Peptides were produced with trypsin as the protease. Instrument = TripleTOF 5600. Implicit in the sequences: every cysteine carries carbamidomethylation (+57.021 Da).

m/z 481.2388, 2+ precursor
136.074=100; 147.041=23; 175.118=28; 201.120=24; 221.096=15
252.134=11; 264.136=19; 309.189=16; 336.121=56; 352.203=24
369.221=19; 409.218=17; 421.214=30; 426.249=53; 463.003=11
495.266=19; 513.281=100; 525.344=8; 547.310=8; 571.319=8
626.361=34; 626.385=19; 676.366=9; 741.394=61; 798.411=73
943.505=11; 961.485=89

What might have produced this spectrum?
YGDISGPPR (confidence 0.99)

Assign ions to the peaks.
175.118 (y1), 369.221 (y3), 426.249 (y4), 513.281 (y5), 626.361 (y6), 741.394 (y7), 798.411 (y8), 221.096 (b2), 336.121 (b3), 352.203 (y3-NH3), 409.218 (y4-NH3), 495.266 (y5-H2O), 961.485 (precursor), 252.134 (internal GPP), 136.074 (immonium Y)

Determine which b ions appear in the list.
b2 and b3.